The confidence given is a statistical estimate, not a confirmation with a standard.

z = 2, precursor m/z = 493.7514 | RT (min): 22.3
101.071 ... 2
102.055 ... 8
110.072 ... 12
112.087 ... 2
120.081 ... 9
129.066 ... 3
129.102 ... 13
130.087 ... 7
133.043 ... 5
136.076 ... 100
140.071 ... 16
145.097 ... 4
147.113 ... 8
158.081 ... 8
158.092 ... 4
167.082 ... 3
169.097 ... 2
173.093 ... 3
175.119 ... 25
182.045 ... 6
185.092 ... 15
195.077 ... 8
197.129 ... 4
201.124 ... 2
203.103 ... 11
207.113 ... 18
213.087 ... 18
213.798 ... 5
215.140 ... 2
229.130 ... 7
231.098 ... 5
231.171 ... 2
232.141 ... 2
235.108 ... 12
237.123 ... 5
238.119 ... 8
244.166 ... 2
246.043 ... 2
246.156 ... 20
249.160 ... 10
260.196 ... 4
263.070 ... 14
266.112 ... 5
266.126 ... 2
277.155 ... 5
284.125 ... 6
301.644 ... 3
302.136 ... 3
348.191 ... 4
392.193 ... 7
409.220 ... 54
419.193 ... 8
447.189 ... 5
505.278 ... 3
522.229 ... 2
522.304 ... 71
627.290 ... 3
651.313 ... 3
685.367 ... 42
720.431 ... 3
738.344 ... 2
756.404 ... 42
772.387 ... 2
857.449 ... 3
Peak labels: y1 +R = 175.12 | y2 +A = 246.16 | y3 +Y = 409.22 | y4 +I = 522.30 | y5 +Y = 685.37 | y6 +A = 756.40 | y7 +T = 857.45 | b2 +ET = 231.10 | b3 +A = 302.14 | y1-NH3 = 158.09 | y2-NH3 = 229.13 | y3-NH3 = 392.19 | y4-NH3 = 505.28 | b2-H2O = 213.09 | b3-H2O = 284.13 | b4-H2O = 447.19 | a1 = 102.06 | a2 = 203.10 | int(TA-CO) = 145.10 | int(TA) = 173.09 | int(AY-CO) = 207.11 | int(AY) = 235.11 | int(YI-CO) = 249.16 | int(YI) = 277.16 | int(AYI) = 348.19 | Imm-R-NH3 = 112.09 | Imm-Y = 136.08
Likeliest peptide: ETAYIYAR [50%]; else ETAYLYAR [50%]
The sequence fits with Ile and with Leu.
Precursor neutral mass: 985.488 Da

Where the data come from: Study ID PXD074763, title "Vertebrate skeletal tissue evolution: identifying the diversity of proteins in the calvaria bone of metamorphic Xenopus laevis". The specimen is from Xenopus laevis. Sample conditions: material: calvaria bone (frontoparietal); time: stage NF60 (metamorphic tadpole). Proteins were digested with trypsin. How were the spectra acquired? On Q Exactive HF-X, using HCD.